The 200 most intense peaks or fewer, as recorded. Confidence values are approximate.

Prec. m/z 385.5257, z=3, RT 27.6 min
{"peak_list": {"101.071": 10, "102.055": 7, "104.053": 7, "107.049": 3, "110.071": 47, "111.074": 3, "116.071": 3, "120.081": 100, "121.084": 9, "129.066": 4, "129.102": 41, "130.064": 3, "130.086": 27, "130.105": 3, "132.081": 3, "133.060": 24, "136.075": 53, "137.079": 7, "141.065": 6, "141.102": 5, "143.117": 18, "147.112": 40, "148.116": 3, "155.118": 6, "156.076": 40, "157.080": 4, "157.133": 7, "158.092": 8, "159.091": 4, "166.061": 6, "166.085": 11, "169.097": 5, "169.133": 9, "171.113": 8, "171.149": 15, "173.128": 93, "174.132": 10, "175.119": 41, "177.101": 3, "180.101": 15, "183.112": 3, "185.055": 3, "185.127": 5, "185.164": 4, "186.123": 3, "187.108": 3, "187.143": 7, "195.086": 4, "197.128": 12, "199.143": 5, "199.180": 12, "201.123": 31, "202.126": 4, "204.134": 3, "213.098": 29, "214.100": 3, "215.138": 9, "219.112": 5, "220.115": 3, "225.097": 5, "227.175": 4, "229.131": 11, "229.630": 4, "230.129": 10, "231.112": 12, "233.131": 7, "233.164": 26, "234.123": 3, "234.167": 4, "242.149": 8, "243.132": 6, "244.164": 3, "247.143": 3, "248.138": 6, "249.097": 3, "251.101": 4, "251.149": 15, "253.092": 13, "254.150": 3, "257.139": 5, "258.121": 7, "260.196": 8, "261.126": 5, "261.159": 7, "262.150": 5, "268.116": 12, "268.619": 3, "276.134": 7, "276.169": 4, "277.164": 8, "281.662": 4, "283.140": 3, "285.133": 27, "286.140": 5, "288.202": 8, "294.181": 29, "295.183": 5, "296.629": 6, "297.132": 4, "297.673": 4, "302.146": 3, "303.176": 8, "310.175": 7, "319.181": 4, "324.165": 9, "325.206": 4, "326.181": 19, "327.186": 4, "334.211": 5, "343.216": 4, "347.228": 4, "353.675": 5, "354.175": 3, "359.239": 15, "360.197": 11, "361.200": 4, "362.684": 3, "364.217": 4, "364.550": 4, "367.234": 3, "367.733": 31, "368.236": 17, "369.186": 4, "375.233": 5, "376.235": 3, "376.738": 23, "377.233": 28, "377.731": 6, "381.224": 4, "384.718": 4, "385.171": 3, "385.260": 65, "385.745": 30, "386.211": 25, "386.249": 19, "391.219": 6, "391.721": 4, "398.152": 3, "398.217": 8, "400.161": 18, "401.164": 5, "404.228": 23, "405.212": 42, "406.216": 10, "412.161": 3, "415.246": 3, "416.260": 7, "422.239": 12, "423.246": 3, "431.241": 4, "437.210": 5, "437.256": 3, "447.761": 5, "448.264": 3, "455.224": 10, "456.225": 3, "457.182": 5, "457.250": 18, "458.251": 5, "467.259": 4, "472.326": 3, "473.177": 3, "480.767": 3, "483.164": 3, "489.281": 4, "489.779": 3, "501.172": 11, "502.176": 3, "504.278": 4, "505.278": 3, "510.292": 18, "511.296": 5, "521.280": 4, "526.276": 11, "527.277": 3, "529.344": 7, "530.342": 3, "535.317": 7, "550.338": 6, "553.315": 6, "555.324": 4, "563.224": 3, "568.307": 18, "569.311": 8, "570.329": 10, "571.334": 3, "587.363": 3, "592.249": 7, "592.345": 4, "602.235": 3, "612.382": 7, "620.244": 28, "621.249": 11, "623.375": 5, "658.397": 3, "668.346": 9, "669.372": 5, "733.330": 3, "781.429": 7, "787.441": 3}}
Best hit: FHDYGLQFK (0.99)
Mods: none
Elemental formula: C56H75N13O14
Theoretical neutral mass: 1153.5556 Da
Mass error: -0.3 ppm
Intensity explained: 30%
Bond coverage: 7 of 8
Residues the ladder does not order: F1-H2
Annotated peaks: 101.071 imm(Q) | 110.071 imm(H) | 111.074 imm(H) isotope | 120.081 imm(F) | 121.084 imm(F) isotope | 129.102 y1-H2O | 130.086 y1-NH3 | 130.105 y1-H2O isotope | 136.075 imm(Y) | 137.079 imm(Y) isotope | 147.112 y1 | 148.116 y1 isotope | 257.139 a2 | 276.169 y2-H2O | 285.133 b2 | 286.140 b2 isotope | 294.181 y2 | 295.183 y2 isotope | 400.161 b3 | 401.164 b3 isotope | 404.228 y3-H2O | 405.212 y3-NH3 | 406.216 y3-NH3 isotope | 422.239 y3 | 423.246 y3 isotope | 473.177 internal HDYG | 535.317 y4 | 563.224 b4 | 592.249 a5 | 592.345 y5 | 602.235 b5-H2O | 620.244 b5 | 621.249 b5 isotope | 733.330 b6

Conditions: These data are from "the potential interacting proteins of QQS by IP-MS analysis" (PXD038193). organism=Arabidopsis thaliana. Recorded for this sample: material: anthers; time: flower stage 12-15; genotype: wild type; extract: anti-FLAG immunoprecipitation. Protease for the digest: trypsin. The instrument was LTQ, and the fragmentation method was HCD.